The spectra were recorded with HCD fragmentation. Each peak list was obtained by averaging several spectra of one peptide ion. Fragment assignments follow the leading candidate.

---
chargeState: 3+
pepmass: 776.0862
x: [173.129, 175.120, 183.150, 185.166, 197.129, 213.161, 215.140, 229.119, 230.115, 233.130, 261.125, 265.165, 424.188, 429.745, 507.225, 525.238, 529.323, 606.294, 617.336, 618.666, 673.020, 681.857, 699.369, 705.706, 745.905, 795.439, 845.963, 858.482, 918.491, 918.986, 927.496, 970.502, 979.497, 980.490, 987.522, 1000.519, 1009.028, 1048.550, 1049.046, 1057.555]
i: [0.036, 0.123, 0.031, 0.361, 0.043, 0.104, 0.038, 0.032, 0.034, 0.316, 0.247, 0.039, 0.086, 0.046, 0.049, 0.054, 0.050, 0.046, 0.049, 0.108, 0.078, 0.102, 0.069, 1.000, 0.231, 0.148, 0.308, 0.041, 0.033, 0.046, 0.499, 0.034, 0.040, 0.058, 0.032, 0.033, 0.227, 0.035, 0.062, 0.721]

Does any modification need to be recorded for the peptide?
No, none to report.

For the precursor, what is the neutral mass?
The value is 2325.237 Da, the product of (m/z − 1.00728) and 3.

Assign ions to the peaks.
175.12 y(1)
529.32 y(4)
265.17 y(4)^2
858.48 y(7)
429.75 y(7)^2
987.52 y(8)
617.34 y(10)^2
681.86 y(11)^2
745.91 y(12)^2
795.44 y(13)^2
845.96 y(14)^2
927.50 y(15)^2
1009.03 y(16)^2
673.02 y(16)^3
1057.56 y(17)^2
213.16 b(2)
970.50 y(8)-NH3
918.49 y(15)-H2O^2
918.99 y(15)-NH3^2
1000.52 y(16)-NH3^2
1048.55 y(17)-H2O^2
1049.05 y(17)-NH3^2
185.17 a(2)
197.13 VP internal
229.12 VE internal
233.13 PY-CO internal
261.13 PY internal
424.19 PYY internal
525.24 PYYT internal

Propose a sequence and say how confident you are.
1. LVPYYTVKEFVESLETPRR [99%]